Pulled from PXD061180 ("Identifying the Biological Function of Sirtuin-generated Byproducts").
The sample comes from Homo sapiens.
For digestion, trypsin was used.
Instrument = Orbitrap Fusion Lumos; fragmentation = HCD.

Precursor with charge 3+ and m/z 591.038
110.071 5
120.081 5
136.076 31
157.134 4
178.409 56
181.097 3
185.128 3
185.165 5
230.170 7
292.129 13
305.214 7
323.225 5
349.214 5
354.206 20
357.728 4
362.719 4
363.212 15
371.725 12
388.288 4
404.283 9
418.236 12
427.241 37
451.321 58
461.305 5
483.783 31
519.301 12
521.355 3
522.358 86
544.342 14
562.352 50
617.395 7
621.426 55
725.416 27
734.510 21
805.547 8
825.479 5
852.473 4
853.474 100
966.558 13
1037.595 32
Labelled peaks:
mz,ion
451.32,y1 +K(+304.21)
522.36,y2 +A
621.43,y3 +V
734.51,y4 +I
805.55,y5 +A
404.28,b1 +(+304.21)-V
461.31,b2 +G
562.35,b3 +T
725.42,b4 +Y
853.47,b5 +Q
966.56,b6 +L
1037.60,b7 +A
544.34,b3-H2O
825.48,a5
157.13,internal-LA-CO
185.13,internal-LA
292.13,internal-YQ
136.08,imm. Y
305.21,intact tag
Best match: (+304.21)-VGTYQLAIVAK(+304.21)
How sure: 0.99
Formula: C70[13C]14H141N15[15N]4O21 | Calculated monoisotopic mass: 1770.0901 Da | Matched intensity: 68% | Cleavages seen: 10 of 10 | Source protein: Methylthioribose-1-phosphate isomerase (MRI1, Q9BV20) | Precursor neutral mass: 1770.092 Da